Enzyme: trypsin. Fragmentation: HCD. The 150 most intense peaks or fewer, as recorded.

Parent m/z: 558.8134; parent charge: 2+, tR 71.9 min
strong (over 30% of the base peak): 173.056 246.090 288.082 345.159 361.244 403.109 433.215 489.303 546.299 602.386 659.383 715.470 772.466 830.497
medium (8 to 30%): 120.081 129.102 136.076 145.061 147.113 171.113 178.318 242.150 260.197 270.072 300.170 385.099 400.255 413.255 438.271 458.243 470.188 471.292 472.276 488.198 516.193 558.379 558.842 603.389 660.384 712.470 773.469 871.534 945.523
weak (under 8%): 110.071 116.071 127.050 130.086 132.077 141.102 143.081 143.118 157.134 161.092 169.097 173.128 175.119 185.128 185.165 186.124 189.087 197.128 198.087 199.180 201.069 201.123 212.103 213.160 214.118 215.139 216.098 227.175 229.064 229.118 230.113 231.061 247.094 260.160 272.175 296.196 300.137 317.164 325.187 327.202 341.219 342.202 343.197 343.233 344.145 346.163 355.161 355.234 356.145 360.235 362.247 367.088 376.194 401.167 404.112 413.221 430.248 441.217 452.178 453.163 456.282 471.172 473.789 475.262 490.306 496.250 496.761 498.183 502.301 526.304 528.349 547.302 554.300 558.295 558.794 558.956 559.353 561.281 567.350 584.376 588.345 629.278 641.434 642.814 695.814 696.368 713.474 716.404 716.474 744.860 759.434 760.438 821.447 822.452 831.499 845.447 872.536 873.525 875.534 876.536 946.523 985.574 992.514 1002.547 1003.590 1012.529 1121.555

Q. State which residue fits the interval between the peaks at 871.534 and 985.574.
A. Peak-to-peak difference 114.040; matches asparagine (N), residue mass 114.043.

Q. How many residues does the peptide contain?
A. Peptide length = 11 residues.

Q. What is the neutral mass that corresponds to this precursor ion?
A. Take the m/z, subtract 1.00728, multiply what remains by 2, and you get 1115.612 Da.

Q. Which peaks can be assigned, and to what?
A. 659.383 y7+ | 772.466 y8+ | 246.090 b2+ | 546.299 y6+ | 345.159 b3+ | 433.215 y5+ | 871.534 y9+ | 458.243 b4+ | 773.469 y8+ M+1 | 660.384 y7+ M+1 | 985.574 y10+ | 175.119 y1+ | 547.302 y6+ M+1 | 872.536 y9+ M+1 | 327.202 int NVL | 376.194 y4+ | 229.064 b2-NH3+ | 430.248 a4+ | 441.217 b4-NH3+ | 317.164 a3+ | 346.163 b3+ M+1 | 247.094 b2+ M+1 | 554.300 b5-NH3+

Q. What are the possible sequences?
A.
#1 MNVLIIGSGGR: very strong, 99%
Another precursor seems to contribute: DGDDIIQTLK/2 at m/z 559.29, with 147.113 y1+ | 173.056 b2+ | 260.197 y2+ | 288.082 b3+ | 361.244 y3+ | 403.109 b4+ | 489.303 y4+ | 516.193 b5+ | 602.386 y5+ | 629.278 b6+ | 715.470 y6+ | 830.497 y7+ | 945.523 y8+ | 1002.547 y9+